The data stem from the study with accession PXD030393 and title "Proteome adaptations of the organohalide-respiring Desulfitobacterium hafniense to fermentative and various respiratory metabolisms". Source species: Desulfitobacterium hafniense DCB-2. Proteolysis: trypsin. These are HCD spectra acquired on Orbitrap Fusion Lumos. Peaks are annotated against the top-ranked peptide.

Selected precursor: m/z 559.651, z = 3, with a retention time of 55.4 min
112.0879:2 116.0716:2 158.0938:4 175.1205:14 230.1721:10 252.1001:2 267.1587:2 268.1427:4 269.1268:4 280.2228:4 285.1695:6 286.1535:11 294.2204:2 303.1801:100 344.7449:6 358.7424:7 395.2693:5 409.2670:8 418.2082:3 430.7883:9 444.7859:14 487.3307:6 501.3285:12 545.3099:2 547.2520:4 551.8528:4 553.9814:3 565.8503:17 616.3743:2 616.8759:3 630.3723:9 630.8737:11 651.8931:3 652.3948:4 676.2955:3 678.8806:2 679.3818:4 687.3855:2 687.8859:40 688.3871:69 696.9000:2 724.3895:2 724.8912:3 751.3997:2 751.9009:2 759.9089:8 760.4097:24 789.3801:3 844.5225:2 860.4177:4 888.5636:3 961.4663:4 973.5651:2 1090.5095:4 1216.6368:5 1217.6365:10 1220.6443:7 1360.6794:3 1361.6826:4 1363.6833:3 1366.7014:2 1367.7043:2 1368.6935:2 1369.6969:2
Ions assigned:
175.1205  y1
303.1801  y2
418.2082  y3
547.2520  y4
676.2955  y5
789.3801  y6
860.4177  y7
961.4663  y8
1090.5095  y9
294.2204  b1++
358.7424  b2++
409.2670  b3++
888.5636  b4
444.7859  b4++
501.3285  b5++
565.8503  b6++
630.3723  b7++
687.8859  b8++
158.0938  y1-NH3
285.1695  y2-H2O
286.1535  y2-NH3
678.8806  b8-H2O++
112.0879  imm R-NH3
230.1721  intact tag
630.8737  b7++ 13C
Likeliest peptide: [TMT6plex]-K[TMT6plex]ETALEEDQR - 0.99
Mods: a TMT 6/10/11-plex tag on the N-terminus and a TMT 6/10/11-plex tag on K1
Share of listed intensity explained: 57%
Backbone bonds with an ion: 9 of 9
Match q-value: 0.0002
Protein match: Flagellar Assembly Protein A N-terminal region domain-containing protein (Dhaf_4099, B8FTL6)
Position in protein: 193-202
Precursor neutral mass: 1675.931 Da
Stretches of unproven order: none